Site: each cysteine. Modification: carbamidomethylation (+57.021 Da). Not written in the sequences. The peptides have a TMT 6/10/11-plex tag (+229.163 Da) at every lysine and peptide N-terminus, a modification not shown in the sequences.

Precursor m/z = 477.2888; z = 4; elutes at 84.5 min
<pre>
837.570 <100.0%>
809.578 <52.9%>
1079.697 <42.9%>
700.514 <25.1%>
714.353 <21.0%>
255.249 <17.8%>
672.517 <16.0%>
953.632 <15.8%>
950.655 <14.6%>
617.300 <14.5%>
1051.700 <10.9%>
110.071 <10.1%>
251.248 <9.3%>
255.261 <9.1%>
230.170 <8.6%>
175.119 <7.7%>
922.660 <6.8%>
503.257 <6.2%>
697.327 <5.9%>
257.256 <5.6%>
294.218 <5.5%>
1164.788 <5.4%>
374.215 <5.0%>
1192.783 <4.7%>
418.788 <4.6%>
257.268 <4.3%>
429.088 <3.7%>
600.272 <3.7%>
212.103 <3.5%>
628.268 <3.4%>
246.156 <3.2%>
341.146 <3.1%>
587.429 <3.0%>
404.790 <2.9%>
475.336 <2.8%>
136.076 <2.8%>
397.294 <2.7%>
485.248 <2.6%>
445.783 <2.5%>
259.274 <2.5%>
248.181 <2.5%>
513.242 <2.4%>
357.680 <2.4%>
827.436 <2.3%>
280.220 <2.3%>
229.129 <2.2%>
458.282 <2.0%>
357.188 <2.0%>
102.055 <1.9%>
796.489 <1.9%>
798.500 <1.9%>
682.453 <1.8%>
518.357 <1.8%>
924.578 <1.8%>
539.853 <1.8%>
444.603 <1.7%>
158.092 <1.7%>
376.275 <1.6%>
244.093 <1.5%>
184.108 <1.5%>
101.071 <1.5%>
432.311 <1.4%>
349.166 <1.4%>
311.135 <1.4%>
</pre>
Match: KIHIELPNEQAR - 99%
PTMs: only the fixed ones
Formula: C79[13C]8H146N22[15N]2O23
Calculated mass: 1905.1202 Da
Intensity explained: 78%
Backbone bonds with an ion: 11 of 11
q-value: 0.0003
Precursor neutral mass: 1905.126 Da
Peak annotations:
101.071: Imm-Q
102.055: Imm-E
110.071: Imm-H
158.092: y1-NH3
175.119: y1
184.108: internal-PN-CO
212.103: internal-PN
229.129: y2-NH3
230.170: whole tag
244.093: internal-NE
246.156: y2
294.218: b1++
341.146: internal-PNE
349.166: y6-NH3++
357.188: y3-NH3
357.680: y6++
374.215: y3
485.248: y4-H2O
503.257: y4
587.429: b1
600.272: y5-NH3
617.300: y5
672.517: a2
697.327: y6-NH3
700.514: b2
714.353: y6
809.578: a3
827.436: y7
837.570: b3
922.660: a4
950.655: b4
1051.700: a5
1079.697: b5
1164.788: a6
1192.783: b6

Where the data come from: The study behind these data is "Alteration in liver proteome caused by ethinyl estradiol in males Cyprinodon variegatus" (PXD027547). Derived from Cyprinodon variegatus. The protease here was trypsin. Instrument for these spectra: LTQ Orbitrap Elite.